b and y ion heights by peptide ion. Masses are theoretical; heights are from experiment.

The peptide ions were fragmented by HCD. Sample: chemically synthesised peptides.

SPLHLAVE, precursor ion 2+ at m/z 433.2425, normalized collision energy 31
148.060	999	y1
185.092	150	b2
247.129	220	y2
274.663	70	b5(2+)
298.176	130	b3
310.182	110	b6(2+)
435.235	370	b4
548.319	450	b5
619.356	799	b6
718.425	140	b7

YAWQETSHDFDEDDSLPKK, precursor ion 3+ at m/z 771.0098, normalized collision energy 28
147.113	100	y1
235.108	350	b2
372.261	480	y3
421.187	80	b3
485.345	50	y4
549.246	50	b4
572.377	120	y5
687.404	40	y6
690.778	40	b11(2+)
723.331	100	y12(2+)
766.847	130	y13(2+)
802.430	90	y7
817.371	230	y14(2+)
881.892	529	y15(2+)
931.473	150	y8
945.921	480	y16(2+)
1038.961	999	y17(2+)
1046.500	120	y9
1074.479	290	y18(2+)
1193.568	100	y10
1308.595	120	y11

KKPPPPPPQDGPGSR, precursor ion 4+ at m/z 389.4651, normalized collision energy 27
129.102	200	b2(2+)
175.119	150	y1
208.616	639	y4(2+)
226.155	140	b4(2+)
237.127	100	y5(2+)
248.159	30	b7(3+)
257.197	70	b2
262.151	100	y2
274.681	400	b5(2+)
319.172	979	y3
323.208	729	b6(2+)
354.250	60	b3
371.734	949	b7(2+)
407.196	70	y8(2+)
416.225	999	y4
420.261	320	b8(2+)
451.303	70	b4
455.723	170	y9(2+)
473.247	529	y5
484.290	270	b9(2+)
504.249	60	y10(2+)
541.803	80	b10(2+)
548.355	30	b5
588.274	410	y6
645.408	50	b6
813.385	50	y8
910.438	40	y9

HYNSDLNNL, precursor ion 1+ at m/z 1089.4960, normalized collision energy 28
301.130	639	b2
415.172	310	b3
502.204	250	b4
617.231	999	b5
730.315	849	b6
789.374	150	y7
844.358	709	b7
952.437	150	y8
958.401	909	b8

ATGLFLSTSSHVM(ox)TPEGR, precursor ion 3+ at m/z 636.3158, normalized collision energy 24
173.092	100	b2
230.114	60	b3
232.140	30	y2
343.198	120	b4
458.236	20	y4
471.727	20	y8(2+)
490.266	70	b5
515.243	30	y9(2+)
558.759	50	y10(2+)
559.283	20	y5
603.350	40	b6
609.283	150	y11(2+)
652.799	709	y12(2+)
706.319	30	y6
709.341	699	y13(2+)
773.882	40	b15(2+)
782.875	999	y14(2+)
805.387	20	y7
839.417	70	y15(2+)
867.928	370	y16(2+)
918.451	10	y17(2+)
942.446	10	y8

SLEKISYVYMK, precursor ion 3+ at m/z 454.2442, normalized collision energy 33
147.113	777	y1
201.123	404	b2
221.112	20	y3(2+)
270.646	20	y4(2+)
278.153	676	y2
330.166	71	b3
352.178	10	y5(2+)
441.217	999	y3
458.261	121	b4
516.283	192	y8(2+)
540.285	525	y4
542.290	20	b9(2+)
571.345	131	b5
580.805	71	y9(2+)
637.347	50	y10(2+)
658.377	172	b6
703.348	242	y5
790.380	717	y6
821.440	101	b7
903.464	525	y7
920.509	30	b8
1031.559	50	y8